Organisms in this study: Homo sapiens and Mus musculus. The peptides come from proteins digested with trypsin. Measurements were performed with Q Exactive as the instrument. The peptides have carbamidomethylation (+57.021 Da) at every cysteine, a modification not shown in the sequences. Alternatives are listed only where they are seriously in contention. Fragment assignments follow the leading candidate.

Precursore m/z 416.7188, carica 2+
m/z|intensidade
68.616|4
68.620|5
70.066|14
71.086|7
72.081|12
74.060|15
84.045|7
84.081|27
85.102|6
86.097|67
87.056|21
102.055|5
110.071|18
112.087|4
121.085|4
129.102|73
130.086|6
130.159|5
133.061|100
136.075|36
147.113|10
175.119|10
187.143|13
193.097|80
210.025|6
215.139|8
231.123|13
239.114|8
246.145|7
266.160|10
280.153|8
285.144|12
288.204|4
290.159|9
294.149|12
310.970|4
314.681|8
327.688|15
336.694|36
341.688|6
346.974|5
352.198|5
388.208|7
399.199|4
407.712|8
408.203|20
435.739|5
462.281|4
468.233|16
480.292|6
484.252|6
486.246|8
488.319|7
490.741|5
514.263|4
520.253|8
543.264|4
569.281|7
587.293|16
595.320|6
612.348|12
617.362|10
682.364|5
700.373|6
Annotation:
y1 +N	133.061
y2 +L	246.145
y4 +HT	484.252
y5 +K	612.348
y6++ +Y	388.208
b4	486.246
b5 +T	587.293
b5++	294.149
b6 +L	700.373
y5-NH3	595.320
b4-H2O	468.233
b5-H2O	569.281
b5-H2O++	285.144
b6-H2O	682.364
b6-H2O++	341.688
a2	193.097
precursor-H2O++	407.712
precursor-NH3++	408.203
internal TL-CO	187.143
internal TL	215.139
internal HT	239.114
internal KH	266.160
internal HTL	352.198
internal KHTL	480.292
Imm-T	74.060
Imm-K-NH3	84.081
Imm-L/I	86.097
Imm-N	87.056
Imm-H	110.071
Imm-Y	136.075
Putative peptide: GYKHTLN
ID confidence: 99%
Modified residues: none
Chemical formula: C37H57N11O11
Theoretical neutral mass: 831.4239 Da
Error: -1.0 ppm
Intensity explained: 63%
Backbone bonds with an ion: 6 of 6
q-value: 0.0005
Peptide ends: one end was not made by the enzyme
Order not shown by the fragments: none